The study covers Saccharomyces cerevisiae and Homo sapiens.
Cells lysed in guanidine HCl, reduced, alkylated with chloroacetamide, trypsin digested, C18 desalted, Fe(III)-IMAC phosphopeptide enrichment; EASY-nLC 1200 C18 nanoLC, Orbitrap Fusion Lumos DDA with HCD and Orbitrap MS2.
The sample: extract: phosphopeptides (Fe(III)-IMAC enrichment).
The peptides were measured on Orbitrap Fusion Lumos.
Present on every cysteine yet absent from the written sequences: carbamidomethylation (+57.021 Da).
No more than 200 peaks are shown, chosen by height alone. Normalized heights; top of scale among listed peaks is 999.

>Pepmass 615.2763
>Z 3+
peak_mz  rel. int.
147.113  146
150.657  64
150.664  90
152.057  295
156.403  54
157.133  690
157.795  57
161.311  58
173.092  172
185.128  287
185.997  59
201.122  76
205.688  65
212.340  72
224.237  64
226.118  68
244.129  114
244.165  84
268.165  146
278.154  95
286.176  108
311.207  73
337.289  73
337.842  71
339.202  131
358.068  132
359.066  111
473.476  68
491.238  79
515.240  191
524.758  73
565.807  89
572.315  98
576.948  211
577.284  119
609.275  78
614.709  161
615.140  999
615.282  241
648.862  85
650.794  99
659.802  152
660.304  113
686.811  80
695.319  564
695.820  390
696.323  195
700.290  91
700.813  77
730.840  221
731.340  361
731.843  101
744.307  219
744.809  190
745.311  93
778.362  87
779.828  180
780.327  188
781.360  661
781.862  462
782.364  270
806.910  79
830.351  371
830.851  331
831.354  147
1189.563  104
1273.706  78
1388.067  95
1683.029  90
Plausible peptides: unidentified
Precursor neutral mass: 1842.807 Da